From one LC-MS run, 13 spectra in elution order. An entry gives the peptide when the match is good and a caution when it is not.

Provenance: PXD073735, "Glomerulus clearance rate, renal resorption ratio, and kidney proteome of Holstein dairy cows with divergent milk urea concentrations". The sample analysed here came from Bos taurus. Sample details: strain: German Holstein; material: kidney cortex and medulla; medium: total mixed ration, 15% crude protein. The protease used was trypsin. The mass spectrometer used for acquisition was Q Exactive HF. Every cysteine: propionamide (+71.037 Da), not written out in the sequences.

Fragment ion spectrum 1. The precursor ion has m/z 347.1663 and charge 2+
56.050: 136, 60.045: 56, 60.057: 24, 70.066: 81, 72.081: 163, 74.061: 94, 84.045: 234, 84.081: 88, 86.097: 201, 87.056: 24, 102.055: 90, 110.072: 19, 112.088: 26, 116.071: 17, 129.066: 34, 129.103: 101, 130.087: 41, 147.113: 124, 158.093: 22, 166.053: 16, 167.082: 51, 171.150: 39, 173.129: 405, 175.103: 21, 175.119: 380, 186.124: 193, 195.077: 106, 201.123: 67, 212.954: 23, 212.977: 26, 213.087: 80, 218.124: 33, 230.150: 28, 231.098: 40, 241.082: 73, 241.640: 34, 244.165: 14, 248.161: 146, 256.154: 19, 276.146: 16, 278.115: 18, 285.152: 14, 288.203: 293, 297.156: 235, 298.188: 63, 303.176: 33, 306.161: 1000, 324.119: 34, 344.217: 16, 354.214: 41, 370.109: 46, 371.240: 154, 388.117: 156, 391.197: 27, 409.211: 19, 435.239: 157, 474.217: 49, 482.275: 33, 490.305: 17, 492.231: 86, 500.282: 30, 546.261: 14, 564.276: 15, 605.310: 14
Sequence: no peptide assigned

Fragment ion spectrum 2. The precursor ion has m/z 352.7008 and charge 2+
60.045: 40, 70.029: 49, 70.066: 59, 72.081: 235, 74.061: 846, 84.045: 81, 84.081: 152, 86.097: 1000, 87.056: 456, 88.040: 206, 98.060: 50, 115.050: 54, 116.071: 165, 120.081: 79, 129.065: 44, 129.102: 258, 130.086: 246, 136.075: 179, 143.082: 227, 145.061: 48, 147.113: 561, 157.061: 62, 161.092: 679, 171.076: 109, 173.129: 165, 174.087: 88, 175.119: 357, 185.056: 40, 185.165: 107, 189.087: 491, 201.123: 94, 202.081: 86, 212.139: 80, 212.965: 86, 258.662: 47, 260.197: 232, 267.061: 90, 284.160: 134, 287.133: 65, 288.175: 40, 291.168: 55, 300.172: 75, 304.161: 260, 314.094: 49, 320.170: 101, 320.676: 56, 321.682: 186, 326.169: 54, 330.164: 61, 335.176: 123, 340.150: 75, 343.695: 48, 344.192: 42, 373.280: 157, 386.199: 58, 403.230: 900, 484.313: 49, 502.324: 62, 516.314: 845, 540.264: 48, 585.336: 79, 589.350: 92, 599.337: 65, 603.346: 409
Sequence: TSGAQLK [35%]; else other [65%]
Identified fragments: 60.045 [immonium S], 74.061 [a1+], 84.045 [immonium Q-NH3], 84.081 [immonium K-NH3], 86.097 [immonium L/I], 129.065 [int(GA)], 129.102 [y1-H2O+], 130.086 [y1-NH3+], 145.061 [int(SG)], 147.113 [y1+], 161.092 [a2+], 171.076 [b2-H2O+], 189.087 [b2+], 258.662 [y5++], 260.197 [y2+], 343.695 [prec-H2O++], 516.314 [y5+], 585.336 [y6-H2O+], 603.346 [y6+]

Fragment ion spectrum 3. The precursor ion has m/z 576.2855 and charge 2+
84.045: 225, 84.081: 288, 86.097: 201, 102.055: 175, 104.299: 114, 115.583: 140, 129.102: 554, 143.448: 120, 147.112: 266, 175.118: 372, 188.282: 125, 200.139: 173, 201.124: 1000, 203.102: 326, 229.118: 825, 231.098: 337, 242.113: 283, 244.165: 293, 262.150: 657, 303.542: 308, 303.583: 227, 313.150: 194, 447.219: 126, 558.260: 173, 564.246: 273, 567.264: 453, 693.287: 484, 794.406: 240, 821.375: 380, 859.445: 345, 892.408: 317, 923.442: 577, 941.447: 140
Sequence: unknown

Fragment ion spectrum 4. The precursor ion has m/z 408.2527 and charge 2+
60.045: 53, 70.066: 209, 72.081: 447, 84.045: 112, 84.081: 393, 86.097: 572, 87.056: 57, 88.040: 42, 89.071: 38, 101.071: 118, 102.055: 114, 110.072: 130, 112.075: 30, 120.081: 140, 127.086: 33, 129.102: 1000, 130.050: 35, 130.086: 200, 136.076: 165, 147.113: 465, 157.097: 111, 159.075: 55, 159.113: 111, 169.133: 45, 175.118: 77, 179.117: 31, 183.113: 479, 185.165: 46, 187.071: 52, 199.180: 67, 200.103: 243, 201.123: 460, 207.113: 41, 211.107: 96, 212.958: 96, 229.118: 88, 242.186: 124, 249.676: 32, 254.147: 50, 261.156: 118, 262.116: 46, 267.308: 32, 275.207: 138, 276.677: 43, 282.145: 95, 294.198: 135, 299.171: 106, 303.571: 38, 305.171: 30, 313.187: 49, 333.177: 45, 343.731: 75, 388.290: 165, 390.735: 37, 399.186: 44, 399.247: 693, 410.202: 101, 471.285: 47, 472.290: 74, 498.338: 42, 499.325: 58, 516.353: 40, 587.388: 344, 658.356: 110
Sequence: EVAGALKK [90%]
Bonds covered: 6 of 7
Residues whose order the peaks leave open: G4-A5
Identified fragments: 72.081 [immonium V], 84.045 [immonium E-H2O], 84.081 [immonium K-NH3], 86.097 [immonium L/I], 102.055 [a1+], 129.102 [y1-H2O+], 130.086 [y1-NH3+], 147.113 [y1+], 200.103 [int(AGA)], 201.123 [a2+], 211.107 [b2-H2O+], 229.118 [b2+], 242.186 [int(LK)], 275.207 [y2+], 282.145 [b3-H2O+], 294.198 [y6++], 299.171 [int(VAGA)], 313.187 [int(AGAL)], 343.731 [y7++], 388.290 [y3+], 399.247 [prec-H2O++], 410.202 [b5-H2O+], 499.325 [y5-NH3+], 516.353 [y5+], 587.388 [y6+]

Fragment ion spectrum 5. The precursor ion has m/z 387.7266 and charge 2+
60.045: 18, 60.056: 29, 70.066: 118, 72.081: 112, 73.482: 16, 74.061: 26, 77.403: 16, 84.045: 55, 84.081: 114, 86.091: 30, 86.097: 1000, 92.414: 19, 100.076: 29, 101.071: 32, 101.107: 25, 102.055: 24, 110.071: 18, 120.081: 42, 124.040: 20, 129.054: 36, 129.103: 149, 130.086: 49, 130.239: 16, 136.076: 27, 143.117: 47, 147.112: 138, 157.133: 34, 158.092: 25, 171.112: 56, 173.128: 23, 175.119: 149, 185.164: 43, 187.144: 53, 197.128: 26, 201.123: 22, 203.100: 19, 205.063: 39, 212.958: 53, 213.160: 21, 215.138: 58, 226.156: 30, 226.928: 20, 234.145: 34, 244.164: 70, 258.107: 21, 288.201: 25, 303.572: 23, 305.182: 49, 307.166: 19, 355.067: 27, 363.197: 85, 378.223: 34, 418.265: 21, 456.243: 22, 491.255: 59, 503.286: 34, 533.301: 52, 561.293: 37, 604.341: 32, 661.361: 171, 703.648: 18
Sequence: IGLQSTR [80%]; else other [20%]
Identified fragments: 60.045 [immonium S], 74.061 [immonium T], 84.045 [immonium Q-NH3], 86.097 [immonium L/I], 101.071 [immonium Q], 143.117 [a2+], 158.092 [y1-NH3+], 171.112 [b2+], 175.119 [y1+], 363.197 [y3+], 491.255 [y4+], 604.341 [y5+], 661.361 [y6+]

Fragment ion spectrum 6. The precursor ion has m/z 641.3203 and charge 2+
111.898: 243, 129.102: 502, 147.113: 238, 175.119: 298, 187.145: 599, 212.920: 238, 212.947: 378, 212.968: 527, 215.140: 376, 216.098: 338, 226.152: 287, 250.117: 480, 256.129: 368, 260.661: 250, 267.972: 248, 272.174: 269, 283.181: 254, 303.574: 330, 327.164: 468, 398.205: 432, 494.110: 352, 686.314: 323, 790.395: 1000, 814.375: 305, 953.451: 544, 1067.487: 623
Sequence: no reliable match

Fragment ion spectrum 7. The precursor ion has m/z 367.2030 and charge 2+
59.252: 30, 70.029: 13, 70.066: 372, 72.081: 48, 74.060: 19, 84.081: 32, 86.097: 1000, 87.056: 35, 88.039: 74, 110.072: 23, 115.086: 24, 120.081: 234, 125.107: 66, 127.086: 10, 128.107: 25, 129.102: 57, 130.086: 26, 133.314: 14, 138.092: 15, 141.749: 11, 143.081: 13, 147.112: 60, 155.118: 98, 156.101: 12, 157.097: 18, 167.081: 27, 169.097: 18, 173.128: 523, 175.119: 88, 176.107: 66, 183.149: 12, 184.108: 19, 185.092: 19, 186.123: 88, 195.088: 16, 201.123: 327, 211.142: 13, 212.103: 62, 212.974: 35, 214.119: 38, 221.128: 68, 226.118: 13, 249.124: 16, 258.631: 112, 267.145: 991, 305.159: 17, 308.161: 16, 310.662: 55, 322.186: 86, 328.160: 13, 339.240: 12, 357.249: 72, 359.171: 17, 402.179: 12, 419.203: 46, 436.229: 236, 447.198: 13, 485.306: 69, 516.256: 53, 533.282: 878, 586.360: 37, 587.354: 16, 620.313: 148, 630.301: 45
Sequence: not identified

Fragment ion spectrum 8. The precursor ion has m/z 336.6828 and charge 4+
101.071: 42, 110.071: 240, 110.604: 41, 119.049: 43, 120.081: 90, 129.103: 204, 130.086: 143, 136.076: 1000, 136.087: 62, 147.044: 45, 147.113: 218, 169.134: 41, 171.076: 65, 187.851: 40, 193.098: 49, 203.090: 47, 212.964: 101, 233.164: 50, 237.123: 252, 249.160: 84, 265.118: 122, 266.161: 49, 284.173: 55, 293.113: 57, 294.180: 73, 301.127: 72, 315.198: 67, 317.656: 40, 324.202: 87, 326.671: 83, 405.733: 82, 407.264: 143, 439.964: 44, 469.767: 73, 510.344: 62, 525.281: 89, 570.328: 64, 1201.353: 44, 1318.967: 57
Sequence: IYEGAYHILHK [95%]
Bonds covered: 6 of 10
Protein match: Monoglyceride lipase (MGLL, A0ABI0P1Y8)
Residues whose order the peaks leave open: I1-E3, G4-A5
Identified fragments: 110.071 [immonium H], 129.103 [y1-H2O+], 130.086 [y1-NH3+], 136.076 [immonium Y], 147.113 [y1+], 249.160 [a2+], 265.118 [int(YE-CO)], 266.161 [y2-H2O+], 284.173 [y2+], 293.113 [int(YE)], 324.202 [y5++], 405.733 [y6++], 469.767 [y8++], 510.344 [y4+], 525.281 [y9-H2O++]

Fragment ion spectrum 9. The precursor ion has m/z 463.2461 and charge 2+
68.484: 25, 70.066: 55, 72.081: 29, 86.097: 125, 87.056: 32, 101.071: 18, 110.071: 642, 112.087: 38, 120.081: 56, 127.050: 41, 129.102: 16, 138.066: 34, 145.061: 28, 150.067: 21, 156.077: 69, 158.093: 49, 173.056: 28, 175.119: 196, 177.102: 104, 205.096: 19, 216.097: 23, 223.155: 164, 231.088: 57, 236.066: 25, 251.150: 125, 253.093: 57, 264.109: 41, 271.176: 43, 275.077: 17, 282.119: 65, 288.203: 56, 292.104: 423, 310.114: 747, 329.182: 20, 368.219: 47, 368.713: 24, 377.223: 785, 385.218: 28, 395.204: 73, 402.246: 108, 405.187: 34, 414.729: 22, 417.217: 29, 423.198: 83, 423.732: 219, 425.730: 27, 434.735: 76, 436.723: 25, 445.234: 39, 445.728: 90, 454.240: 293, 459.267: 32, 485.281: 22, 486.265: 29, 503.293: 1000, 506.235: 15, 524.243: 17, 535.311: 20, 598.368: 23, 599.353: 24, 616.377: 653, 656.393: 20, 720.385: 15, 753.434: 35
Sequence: YMKTNLR [65%]; else other [35%]
Identified fragments: 86.097 [immonium L/I], 87.056 [immonium N], 112.087 [immonium R-NH3], 158.093 [y1-NH3+], 175.119 [y1+], 271.176 [y2-NH3+], 288.203 [y2+], 329.182 [int(TNL)], 385.218 [y3-NH3+], 402.246 [y3+], 454.240 [prec-H2O++], 485.281 [y4-H2O+], 486.265 [y4-NH3+], 503.293 [y4+]

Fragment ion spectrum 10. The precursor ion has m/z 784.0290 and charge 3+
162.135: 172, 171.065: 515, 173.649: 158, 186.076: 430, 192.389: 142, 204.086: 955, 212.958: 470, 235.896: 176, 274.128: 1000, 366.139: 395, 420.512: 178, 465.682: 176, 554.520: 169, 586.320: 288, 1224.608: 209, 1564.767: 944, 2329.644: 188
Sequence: no reliable match

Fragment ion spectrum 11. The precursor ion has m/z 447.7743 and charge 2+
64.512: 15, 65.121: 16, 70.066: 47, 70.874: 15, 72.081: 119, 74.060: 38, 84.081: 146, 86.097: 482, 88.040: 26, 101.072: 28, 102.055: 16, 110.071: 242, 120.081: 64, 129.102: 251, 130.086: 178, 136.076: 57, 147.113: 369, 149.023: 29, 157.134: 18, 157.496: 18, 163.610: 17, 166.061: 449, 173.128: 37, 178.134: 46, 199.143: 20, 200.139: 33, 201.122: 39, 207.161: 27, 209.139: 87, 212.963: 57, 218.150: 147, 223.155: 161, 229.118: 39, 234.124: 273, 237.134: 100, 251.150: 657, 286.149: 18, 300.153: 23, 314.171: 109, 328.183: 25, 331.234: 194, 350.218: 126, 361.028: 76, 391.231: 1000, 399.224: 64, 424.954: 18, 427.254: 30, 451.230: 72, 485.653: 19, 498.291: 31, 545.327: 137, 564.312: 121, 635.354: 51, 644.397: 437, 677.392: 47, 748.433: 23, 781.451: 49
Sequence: HIVGEVIK [20%]; else IHVGEVIK [20%]; else other [60%]
These differ by one swap of neighbours.
Identified fragments under the best match: 72.081 [immonium V], 84.081 [immonium K-NH3], 86.097 [immonium L/I], 102.055 [immonium E], 110.071 [immonium H], 129.102 [y1-H2O+], 130.086 [y1-NH3+], 147.113 [y1+], 201.122 [int(EV-CO)], 223.155 [a2+], 229.118 [int(EV)], 251.150 [b2+], 350.218 [b3+], 399.224 [int(IVGE)], 545.327 [y5+], 635.354 [b6+], 644.397 [y6+], 748.433 [b7+]

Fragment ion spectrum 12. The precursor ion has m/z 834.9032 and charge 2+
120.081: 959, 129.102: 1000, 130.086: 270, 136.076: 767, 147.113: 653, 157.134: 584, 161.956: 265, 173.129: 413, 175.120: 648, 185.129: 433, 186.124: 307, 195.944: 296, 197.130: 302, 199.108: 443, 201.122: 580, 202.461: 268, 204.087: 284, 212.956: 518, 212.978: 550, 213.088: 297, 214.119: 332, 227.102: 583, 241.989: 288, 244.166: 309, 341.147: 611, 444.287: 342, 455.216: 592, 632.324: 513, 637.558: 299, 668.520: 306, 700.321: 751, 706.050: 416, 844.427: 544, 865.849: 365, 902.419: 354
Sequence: not identified

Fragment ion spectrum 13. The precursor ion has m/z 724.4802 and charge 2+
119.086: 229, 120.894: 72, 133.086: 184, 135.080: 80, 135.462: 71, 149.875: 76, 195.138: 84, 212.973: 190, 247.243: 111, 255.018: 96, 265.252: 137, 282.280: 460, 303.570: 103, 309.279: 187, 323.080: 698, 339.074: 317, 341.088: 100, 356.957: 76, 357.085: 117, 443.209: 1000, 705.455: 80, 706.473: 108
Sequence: no peptide assigned